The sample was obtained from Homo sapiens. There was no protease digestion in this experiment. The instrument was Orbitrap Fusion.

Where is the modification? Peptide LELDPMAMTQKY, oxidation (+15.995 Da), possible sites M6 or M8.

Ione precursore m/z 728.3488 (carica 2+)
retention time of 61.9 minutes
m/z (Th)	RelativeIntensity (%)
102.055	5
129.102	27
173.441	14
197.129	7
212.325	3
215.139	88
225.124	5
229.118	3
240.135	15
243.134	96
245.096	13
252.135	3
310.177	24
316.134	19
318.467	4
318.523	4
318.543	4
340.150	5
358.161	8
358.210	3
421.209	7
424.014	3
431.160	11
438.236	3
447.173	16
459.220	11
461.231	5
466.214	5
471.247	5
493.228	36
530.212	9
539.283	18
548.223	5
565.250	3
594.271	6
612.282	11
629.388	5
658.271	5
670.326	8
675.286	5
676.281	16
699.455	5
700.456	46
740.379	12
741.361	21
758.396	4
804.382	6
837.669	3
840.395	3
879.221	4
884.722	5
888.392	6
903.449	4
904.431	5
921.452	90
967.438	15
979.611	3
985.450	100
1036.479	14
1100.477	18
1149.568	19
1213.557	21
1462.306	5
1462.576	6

When tested against y5+ at 670.326 and y6+ at 741.361, the placement at M6 holds and the placement at M8 does not. Site assignment: M6 (LELDPM[Oxidation]AMTQKY).

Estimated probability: 99%
Fragment annotation: {"y2+": 310.177, "y3+": 438.236, "y4+": 539.283, "y5+": 670.326, "y6+": 741.361, "y7+": 888.392, "y8+": 985.450, "y8++": 493.228, "y9+": 1100.477, "y10+": 1213.557, "b2+": 243.134, "b4+": 471.247, "y3-NH3+": 421.209, "y8-CH4SO+": 921.452, "y8-H2O+": 967.438, "y8-CH4SO++": 461.231, "y9-CH4SO+": 1036.479, "y10-CH4SO+": 1149.568, "b2-H2O+": 225.124, "a2+": 215.139, "int(LD)": 229.118, "int(PM[Oxidation])": 245.096, "int(PM[Oxidation]A)": 316.134, "int(ELD-H2O)": 340.150, "int(ELD)": 358.161, "int(TQK)": 358.210, "int(DPM[Oxidation]A)": 431.160, "int(PM[Oxidation]AM)": 447.173, "int(PM[Oxidation]AMT)": 548.223, "int(PM[Oxidation]AMTQ)": 676.281, "Imm-E": 102.055}